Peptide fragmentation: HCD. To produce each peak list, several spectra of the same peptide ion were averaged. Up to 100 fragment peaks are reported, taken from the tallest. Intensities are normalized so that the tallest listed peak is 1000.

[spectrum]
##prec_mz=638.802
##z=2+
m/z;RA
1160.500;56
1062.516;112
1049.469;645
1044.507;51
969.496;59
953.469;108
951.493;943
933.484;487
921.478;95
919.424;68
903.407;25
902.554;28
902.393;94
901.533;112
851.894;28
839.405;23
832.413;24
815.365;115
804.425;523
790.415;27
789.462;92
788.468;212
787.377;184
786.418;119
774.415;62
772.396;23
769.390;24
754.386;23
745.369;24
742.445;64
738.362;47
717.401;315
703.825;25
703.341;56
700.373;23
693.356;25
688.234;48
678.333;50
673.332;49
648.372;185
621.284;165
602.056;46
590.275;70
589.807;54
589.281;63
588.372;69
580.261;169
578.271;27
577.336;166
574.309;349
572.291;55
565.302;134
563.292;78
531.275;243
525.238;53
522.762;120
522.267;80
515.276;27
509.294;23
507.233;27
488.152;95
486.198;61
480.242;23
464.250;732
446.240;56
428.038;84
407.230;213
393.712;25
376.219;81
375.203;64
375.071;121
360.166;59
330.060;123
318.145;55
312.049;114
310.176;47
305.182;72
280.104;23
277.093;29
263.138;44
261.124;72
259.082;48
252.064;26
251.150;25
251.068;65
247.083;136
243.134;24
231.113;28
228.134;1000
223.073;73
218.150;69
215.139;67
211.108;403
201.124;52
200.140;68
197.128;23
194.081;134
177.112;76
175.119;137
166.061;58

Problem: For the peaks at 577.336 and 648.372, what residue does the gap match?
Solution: Here the gap is 71.036, a match for alanine (A) with its residue mass of 71.037.

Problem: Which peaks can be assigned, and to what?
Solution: b2 = 228.134, y9-H3PO4 = 951.493, y4 = 464.250, y9 = 1049.469, y8-H3PO4 = 804.425, b2-NH3 = 211.108, y3 = 407.230, y6 = 648.372, y10-H2O^2+ = 580.261, y5 = 577.336, y7 = 815.365, internal PY = 261.124, a2 = 200.140, b3 = 375.203, y4-H2O = 446.240, y10-NH3 = 1160.500, internal GPY = 318.145, y9^2+ = 525.238, y2 = 310.176, b8-H3PO4 = 772.396

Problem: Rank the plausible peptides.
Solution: VQFSS(ph)AIGPYK (very likely)

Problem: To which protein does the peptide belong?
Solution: NADP-specific glutamate dehydrogenase (gdhA, P00370), residues 82 to 92.